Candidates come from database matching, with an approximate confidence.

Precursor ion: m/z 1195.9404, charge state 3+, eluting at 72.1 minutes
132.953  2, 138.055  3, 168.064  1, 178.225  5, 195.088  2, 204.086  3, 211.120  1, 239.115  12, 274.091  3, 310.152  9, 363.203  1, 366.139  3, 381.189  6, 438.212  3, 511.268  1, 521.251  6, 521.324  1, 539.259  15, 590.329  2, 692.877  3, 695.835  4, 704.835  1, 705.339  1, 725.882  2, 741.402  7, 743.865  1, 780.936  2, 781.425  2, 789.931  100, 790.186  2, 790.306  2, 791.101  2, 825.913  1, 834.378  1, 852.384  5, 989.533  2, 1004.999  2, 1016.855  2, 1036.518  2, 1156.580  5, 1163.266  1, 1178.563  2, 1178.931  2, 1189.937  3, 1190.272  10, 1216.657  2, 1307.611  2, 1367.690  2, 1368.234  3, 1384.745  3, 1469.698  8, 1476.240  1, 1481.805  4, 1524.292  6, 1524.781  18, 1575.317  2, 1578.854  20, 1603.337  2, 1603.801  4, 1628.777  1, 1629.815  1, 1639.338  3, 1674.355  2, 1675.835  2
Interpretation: THAAGTPSEPSATVTIEELDPPPAPTLTVDRESAK
How sure: very likely, 90%
Alternative assignments: none found
Chemical formula: C154H249N41O57 | Error: +4.1 ppm | Share of listed intensity explained: 76% | Bond coverage: 14 of 34 | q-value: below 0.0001 | Order not fixed by the main ion series: T1-H2, P7-E9, P10-V14, I16-E17, E18-D20, P23-A24, P25-D30, R31-K35
Peak identities:
a_2: 211.120
b_2: 239.115
b_3: 310.152
internal PPPA: 363.203
b_4: 381.189
b_5: 438.212
b_6-H2O: 521.251
b_6: 539.259
y_5: 590.329
y_13 2+: 692.877
b_15-H2O 2+: 695.835
b_15 2+: 704.835
b_15 2+ isotope: 705.339
y_14 2+: 741.402
y_15-NH3 2+: 781.425
y_15 2+: 789.931
b_17 2+: 825.913
b_9-H2O: 834.378
b_9: 852.384
precursor-H2O 3+: 1189.937
precursor-NH3 3+: 1190.272
y_11: 1216.657
b_14: 1307.611
y_13: 1384.745
y_14: 1481.805
y_29 2+: 1524.292
y_29 2+ isotope: 1524.781
y_15: 1578.854
y_32-H2O 2+: 1629.815
y_33 2+: 1674.355

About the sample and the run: Digestion was done with trypsin. Acquisition: HCD on Orbitrap Fusion Lumos.